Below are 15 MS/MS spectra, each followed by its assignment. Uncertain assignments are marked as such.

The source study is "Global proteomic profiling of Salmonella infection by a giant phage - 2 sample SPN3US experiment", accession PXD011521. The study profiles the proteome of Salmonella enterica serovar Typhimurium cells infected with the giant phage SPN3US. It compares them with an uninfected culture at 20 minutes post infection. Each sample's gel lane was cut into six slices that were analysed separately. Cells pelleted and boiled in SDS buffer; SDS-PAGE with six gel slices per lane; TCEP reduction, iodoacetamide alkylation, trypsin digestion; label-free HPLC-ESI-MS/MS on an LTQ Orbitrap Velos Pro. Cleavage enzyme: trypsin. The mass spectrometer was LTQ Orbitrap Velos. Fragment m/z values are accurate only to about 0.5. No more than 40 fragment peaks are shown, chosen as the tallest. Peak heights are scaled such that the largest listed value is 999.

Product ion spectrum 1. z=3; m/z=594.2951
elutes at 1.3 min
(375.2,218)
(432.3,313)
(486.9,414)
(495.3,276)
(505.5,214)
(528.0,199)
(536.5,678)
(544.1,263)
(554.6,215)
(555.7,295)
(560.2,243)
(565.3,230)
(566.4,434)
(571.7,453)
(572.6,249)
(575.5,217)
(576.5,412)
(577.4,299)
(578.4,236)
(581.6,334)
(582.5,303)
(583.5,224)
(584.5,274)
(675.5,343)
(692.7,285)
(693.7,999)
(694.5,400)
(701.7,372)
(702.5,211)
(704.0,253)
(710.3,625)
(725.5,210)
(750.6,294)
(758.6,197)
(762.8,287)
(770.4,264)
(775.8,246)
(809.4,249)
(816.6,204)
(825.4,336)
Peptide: IE[+14.0157]PSLEAAFVDYGAER
Conf.: long shot, 30%
Runners-up: IEPSLE[+14.0157]AAFVDYGAER [long shot, 5%]; none of these [likely, 65%]
Positional isomers that this scan does not fully resolve.
Fragment annotation for the leading candidate: 375.2 = y3, 432.3 = y4, 486.9 = b9^2, 536.5 = b10^2, 675.5 = b12^2, 704.0 = b13^2, 710.3 = y6, 762.8 = y14^2, 809.4 = y7, 825.4 = b8

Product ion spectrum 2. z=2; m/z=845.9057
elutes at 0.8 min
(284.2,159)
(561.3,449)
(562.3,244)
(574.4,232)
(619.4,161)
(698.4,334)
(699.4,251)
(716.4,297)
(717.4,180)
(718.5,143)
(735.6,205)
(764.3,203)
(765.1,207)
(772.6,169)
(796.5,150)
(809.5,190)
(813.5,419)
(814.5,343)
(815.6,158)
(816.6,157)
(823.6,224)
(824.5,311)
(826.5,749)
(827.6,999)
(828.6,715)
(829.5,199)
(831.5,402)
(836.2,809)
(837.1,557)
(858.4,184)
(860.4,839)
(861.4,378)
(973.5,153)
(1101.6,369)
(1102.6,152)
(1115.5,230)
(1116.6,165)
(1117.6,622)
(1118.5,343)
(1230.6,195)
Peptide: FGQQLGSLP[+15.9949]QGYDHK
Conf.: likely, 70%
Runners-up: none of these [long shot, 30%]
Fragment annotation: 284.2 = y2, 562.3 = y4, 574.4 = b5, 619.4 = y5, 772.6 = y14^2, 813.5 = b8-H2O, 831.5 = b8, 860.4 = y7, 861.4 = y7 13C, 973.5 = y8, 1117.6 = y10, 1118.5 = y10 13C, 1230.6 = y11

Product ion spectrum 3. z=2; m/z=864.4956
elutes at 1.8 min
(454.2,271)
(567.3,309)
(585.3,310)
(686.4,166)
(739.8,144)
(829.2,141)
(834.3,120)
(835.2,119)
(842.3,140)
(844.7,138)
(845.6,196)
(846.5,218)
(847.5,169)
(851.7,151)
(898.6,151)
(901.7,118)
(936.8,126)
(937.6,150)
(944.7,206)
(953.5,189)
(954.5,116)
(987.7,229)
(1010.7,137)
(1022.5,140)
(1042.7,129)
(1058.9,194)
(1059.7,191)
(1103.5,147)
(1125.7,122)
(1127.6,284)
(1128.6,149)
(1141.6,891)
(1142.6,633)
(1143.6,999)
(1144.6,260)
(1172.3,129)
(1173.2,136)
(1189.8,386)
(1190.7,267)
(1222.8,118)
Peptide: no confident match

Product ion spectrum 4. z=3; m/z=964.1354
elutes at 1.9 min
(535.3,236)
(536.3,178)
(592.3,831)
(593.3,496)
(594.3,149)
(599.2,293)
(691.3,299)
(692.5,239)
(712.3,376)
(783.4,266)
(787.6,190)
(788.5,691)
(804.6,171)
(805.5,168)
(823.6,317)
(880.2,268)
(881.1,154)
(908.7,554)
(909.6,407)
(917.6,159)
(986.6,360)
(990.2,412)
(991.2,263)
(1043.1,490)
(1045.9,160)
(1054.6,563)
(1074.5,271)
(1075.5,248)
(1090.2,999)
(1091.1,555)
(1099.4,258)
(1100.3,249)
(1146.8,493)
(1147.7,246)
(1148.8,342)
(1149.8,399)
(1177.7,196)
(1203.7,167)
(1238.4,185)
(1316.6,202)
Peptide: DAVEALLAQYGLADC[+57.0215]VHYLGQ[+0.9840]ALAGDR
Conf.: toss-up, 50%
Runners-up: DAVEALLAQ[+0.9840]YGLADC[+57.0215]VHYLGQALAGDR [long shot, 25%]; none of these [long shot, 25%]
Positional isomers that this scan does not fully resolve.
Fragment annotation for the leading candidate: 599.2 = b6, 712.3 = b7, 783.4 = b8, 788.5 = y14^2 or y8, 986.6 = b18-H2O^2, 1043.1 = b19-H2O^2, 1054.6 = y19^2, 1074.5 = b10, 1090.2 = y20^2, 1146.8 = y21^2, 1238.4 = y23^2

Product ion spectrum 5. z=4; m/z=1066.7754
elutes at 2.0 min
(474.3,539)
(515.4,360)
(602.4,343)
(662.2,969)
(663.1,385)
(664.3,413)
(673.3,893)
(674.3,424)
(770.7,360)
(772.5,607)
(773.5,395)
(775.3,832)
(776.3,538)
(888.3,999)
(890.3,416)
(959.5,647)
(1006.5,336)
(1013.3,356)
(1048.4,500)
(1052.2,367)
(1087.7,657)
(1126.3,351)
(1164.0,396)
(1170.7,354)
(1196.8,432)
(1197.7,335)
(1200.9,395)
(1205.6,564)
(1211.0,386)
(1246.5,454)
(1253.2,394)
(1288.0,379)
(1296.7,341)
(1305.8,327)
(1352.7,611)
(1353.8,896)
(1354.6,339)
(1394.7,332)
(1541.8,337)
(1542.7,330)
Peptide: C[+57.0215]GDAQMLLAEEQTQLAHLNNTAVTIPAATLSDLVAQQAQK picked at isotope +1
Conf.: long shot, 20%
Runners-up: C[+57.0215]GDAQMLLAEEQTQLAHLN[+0.9840]NTAVTIPAATLSDLVAQQAQK [long shot, 15%]; C[+57.0215]GDAQMLLAEEQTQLAHLNN[+0.9840]TAVTIPAATLSDLVAQQAQK [long shot, 15%]; C[+57.0215]GDAQMLLAEEQ[+0.9840]TQLAHLNNTAVTIPAATLSDLVAQQAQK [long shot, 10%]; none of these [toss-up, 40%]
Fragment annotation for the leading candidate: 474.3 = y4, 602.4 = y5, 673.3 = y6, 674.3 = y6 13C, 772.5 = y7, 773.5 = y7 13C, 1087.7 = y10, 1200.9 = y11, 1205.6 = b22^2, 1253.2 = y24^2, 1305.8 = b24^2

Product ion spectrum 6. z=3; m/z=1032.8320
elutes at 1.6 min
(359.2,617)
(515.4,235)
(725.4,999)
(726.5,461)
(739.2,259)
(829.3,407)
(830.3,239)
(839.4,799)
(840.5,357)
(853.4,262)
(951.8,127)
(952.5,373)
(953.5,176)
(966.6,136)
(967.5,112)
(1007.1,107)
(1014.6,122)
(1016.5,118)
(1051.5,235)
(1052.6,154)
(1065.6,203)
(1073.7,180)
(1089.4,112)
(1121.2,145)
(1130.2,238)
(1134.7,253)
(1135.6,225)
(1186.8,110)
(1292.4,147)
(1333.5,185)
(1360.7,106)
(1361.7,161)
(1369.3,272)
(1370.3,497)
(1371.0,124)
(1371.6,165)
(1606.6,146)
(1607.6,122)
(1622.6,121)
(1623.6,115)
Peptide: INPIEDM[+15.9949]PYDENGTP[+15.9949]VDIVLNPLGVPSR
Conf.: long shot, 25%
Runners-up: INP[+15.9949]IEDMPYDENGTP[+15.9949]VDIVLNPLGVPSR [long shot, 5%]; none of these [likely, 70%]
Positional isomers that this scan does not fully resolve.
Fragment annotation for the leading candidate: 359.2 = y3, 515.4 = y5, 725.4 = y7, 726.5 = y7 13C, 829.3 = b7, 830.3 = b7 13C, 839.4 = y8, 840.5 = y8 13C, 952.5 = y9, 953.5 = y9 13C, 1014.6 = b18-H2O^2, 1051.5 = y10, 1052.6 = y10 13C, 1089.4 = b9, 1134.7 = y21^2, 1186.8 = b21^2, 1333.5 = b11, 1360.7 = y13-H2O or b25-H2O^2, 1361.7 = y13-NH3

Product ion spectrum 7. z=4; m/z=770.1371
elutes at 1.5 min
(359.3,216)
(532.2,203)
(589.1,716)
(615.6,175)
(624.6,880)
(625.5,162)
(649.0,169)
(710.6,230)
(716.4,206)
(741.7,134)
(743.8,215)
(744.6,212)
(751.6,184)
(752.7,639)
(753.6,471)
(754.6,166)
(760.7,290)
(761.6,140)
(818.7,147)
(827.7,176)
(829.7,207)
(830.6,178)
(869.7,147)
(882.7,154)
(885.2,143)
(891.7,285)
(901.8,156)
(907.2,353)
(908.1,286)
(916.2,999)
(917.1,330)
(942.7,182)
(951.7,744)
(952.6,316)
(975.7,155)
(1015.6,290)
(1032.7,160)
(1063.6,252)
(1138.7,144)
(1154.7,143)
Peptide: HPLAVSTLDELAN[+0.9840]GSFQPAIGEIDELDPK
Conf.: likely, 75%
Runners-up: HPLAVSTLDELANGSFQ[+0.9840]PAIGEIDELDPK [long shot, 5%]; none of these [long shot, 20%]
Positional isomers that this scan does not fully resolve.
Fragment annotation for the leading candidate: 359.3 = y3, 589.1 = b11^2, 624.6 = b12^2, 649.0 = y12^2, 710.6 = b14^2, 716.4 = y6, 818.7 = b16-H2O^2, 827.7 = b16^2, 882.7 = b17-H2O^2, 891.7 = b17^2, 916.2 = y17^2, 951.7 = y18^2, 975.7 = b19^2, 1015.6 = y9, 1063.6 = b10

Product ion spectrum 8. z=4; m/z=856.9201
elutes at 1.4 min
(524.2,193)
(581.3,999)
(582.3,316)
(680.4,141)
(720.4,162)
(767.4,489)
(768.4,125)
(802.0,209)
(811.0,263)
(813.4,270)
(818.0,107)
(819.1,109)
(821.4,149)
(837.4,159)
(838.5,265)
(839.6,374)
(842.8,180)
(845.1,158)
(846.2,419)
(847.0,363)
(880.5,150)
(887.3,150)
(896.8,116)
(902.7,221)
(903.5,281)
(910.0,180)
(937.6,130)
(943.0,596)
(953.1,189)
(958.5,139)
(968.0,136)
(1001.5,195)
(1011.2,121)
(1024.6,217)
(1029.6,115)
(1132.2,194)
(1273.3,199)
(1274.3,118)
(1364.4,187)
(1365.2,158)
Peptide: LEYQWTNNIGDANTIGTRPDN[+0.9840]GLLSVGVSYR
Conf.: likely, 80%
Runners-up: none of these [long shot, 20%]
Fragment annotation: 524.2 = y4, 581.3 = y5, 582.3 = y5 13C, 680.4 = y6, 720.4 = b5, 767.4 = y7, 768.4 = y7 13C, 818.0 = y15^2, 821.4 = b6, 837.4 = y16-H2O^2, 846.2 = y16^2, 880.5 = y8, 902.7 = y26^3 or y17^2, 937.6 = b17-H2O^2, 1024.6 = b18^2, 1132.2 = y22^2, 1273.3 = b23^2, 1364.4 = b25-H2O^2

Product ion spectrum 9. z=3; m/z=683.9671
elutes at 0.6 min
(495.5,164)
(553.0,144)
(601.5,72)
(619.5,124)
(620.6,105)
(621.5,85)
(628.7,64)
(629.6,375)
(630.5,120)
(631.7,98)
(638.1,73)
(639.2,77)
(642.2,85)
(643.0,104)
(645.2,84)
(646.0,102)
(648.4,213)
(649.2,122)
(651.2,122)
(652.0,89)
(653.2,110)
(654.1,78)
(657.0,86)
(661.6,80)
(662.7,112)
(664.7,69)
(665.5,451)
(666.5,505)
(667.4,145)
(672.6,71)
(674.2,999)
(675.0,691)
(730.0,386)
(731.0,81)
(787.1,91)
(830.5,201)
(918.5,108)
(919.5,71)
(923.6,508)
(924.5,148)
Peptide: GM[+15.9949]GESNPVTGN[+0.9840]TC[+57.0215]DNVKPR
Conf.: long shot, 20%
Runners-up: GM[+15.9949]GESNPVTGNTC[+57.0215]DN[+0.9840]VKPR [long shot, 20%]; none of these [toss-up, 60%]
Positional isomers that this scan does not fully resolve.
Fragment annotation for the leading candidate: 495.5 = y8^2, 553.0 = y9^2, 730.0 = y13^2, 787.1 = y14^2, 830.5 = y15^2, 923.6 = y17^2

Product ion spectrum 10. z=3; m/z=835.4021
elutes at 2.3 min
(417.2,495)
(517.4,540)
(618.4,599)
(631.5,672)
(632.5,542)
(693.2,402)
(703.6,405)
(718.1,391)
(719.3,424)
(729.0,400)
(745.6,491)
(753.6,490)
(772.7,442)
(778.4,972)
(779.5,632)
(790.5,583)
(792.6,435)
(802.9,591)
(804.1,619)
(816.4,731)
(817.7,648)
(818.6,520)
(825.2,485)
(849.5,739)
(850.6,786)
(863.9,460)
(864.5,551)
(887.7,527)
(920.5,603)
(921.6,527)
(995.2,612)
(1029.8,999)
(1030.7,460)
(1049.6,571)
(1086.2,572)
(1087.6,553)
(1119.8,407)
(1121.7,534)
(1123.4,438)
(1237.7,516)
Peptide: GVLFN[+0.9840]SGEFDGLAFEAAFNAIADK
Conf.: likely, 65%
Runners-up: GVLFNSGEFDGLAFEAAFNAIADK picked at isotope +1 [long shot, 10%]; none of these [long shot, 25%]
Fragment annotation for the leading candidate: 417.2 = b4, 517.4 = y5, 631.5 = y6, 778.4 = y7, 779.5 = y7 13C, 849.5 = y8, 850.6 = y16^2, 863.9 = b17^2, 920.5 = y9, 1049.6 = y10, 1237.7 = b12

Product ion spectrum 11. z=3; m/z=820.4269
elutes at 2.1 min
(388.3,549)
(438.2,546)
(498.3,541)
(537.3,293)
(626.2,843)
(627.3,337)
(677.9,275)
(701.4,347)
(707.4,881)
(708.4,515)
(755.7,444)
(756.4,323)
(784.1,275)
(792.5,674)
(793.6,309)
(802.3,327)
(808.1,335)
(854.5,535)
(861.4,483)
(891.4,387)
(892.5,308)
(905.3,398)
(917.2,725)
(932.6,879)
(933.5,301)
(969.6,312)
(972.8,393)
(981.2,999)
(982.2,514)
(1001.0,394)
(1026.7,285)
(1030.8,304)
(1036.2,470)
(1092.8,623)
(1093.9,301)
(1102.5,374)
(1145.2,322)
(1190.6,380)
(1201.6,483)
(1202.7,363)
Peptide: AVDLVQPFVEGLADIVDM[+15.9949]AAIQK picked at isotope +1
Conf.: toss-up, 45%
Runners-up: AVDLVQ[+0.9840]PFVEGLADIVDM[+15.9949]AAIQK [toss-up, 40%]; none of these [long shot, 15%]
Fragment annotation for the leading candidate: 388.3 = y3, 498.3 = b5, 784.1 = b15^2, 792.5 = y7, 793.6 = y7 13C, 891.4 = y8, 917.2 = y17^2, 969.6 = b9, 981.2 = y18^2, 1001.0 = b19^2, 1030.8 = y19^2, 1036.2 = b20^2, 1092.8 = b21^2, 1190.6 = y11

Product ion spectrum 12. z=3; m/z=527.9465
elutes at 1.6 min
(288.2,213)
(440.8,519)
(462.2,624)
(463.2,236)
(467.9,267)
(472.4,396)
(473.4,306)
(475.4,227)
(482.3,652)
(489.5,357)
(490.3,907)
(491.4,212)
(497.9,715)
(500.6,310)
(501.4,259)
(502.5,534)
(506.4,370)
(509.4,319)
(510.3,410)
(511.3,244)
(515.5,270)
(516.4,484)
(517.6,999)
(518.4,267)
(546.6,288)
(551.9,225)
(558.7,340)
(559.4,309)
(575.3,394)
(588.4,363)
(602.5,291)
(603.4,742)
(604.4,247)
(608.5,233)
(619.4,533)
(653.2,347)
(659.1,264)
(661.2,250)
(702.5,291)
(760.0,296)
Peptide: FITIINNM[+31.9898]LSDIR
Conf.: very likely, 90%
Mods: dioxidation on M8
Chemical formula: C69H116N18O22S
Intensity explained: 30%
Order not fixed by the main ion series: F1-I2, T3-I4, N7-M8, S10-D11, I12-R13
Fragment annotation: 288.2 = y2, 440.8 = y7^2, 475.4 = b4, 490.3 = y4, 491.4 = y4 13C, 497.9 = y8^2, 588.4 = b5, 603.4 = y5, 604.4 = y5 13C, 661.2 = y11^2, 702.5 = b6

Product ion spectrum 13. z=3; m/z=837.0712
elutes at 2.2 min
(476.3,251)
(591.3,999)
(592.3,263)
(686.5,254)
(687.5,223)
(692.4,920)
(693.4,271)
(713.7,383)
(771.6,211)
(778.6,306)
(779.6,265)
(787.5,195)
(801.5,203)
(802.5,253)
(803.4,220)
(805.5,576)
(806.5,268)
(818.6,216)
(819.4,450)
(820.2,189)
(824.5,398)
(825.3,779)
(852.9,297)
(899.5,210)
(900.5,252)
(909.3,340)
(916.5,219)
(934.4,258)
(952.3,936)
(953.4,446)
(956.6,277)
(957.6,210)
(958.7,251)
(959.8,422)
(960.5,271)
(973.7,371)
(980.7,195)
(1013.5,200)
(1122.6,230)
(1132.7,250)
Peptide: unassigned

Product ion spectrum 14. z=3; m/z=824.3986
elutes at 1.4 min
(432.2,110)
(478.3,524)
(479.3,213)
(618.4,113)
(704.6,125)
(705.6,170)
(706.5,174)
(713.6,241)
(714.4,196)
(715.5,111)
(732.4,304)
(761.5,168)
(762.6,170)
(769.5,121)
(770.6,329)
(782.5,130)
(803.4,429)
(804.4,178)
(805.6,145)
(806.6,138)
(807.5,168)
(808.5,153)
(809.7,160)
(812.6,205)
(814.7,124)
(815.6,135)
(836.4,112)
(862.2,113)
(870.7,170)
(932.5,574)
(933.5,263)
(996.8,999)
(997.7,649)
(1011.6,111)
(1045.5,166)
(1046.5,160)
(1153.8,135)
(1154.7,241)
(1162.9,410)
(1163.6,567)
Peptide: NTLLHEQW[+15.9949]C[+57.0215]DLLEANSVDAVK
Conf.: long shot, 35%
Runners-up: none of these [likely, 65%]
Fragment annotation: 432.2 = y4, 618.4 = y6, 732.4 = y7, 761.5 = b12-H2O^2, 770.6 = b12^2, 803.4 = y8, 804.4 = y8 13C, 836.4 = b7, 870.7 = b14^2, 932.5 = y9, 933.5 = y9 13C, 1011.6 = b17-H2O^2, 1045.5 = y10, 1162.9 = b20^2

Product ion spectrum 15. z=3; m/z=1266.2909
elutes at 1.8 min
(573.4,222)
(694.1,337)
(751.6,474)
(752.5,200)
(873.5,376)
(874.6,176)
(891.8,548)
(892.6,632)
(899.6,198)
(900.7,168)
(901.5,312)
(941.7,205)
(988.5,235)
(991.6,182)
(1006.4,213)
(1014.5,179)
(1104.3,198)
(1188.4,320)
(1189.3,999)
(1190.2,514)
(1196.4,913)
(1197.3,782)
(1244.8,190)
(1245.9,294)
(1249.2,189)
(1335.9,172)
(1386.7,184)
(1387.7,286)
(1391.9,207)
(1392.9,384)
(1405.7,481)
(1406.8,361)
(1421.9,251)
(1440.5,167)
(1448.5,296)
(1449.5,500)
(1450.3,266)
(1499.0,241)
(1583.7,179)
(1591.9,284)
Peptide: GVQAM[+15.9949]LDAVIDYLPSPVDVP[+15.9949]AINGILDDGKDTPAER
Conf.: long shot, 25%
Runners-up: GVQAM[+15.9949]LDAVIDYLPSP[+15.9949]VDVPAINGILDDGKDTPAER [long shot, 10%]; none of these [likely, 65%]
Positional isomers that this scan does not fully resolve.
Fragment annotation for the leading candidate: 573.4 = y5, 694.1 = y13^2, 873.5 = y8, 874.6 = y8 13C, 899.6 = y17^2, 901.5 = b9, 988.5 = y9, 991.6 = b19-H2O^2, 1006.4 = y19^2, 1014.5 = b10, 1196.4 = y23^2, 1386.7 = y13, 1387.7 = b13-H2O, 1405.7 = b13, 1406.8 = b13 13C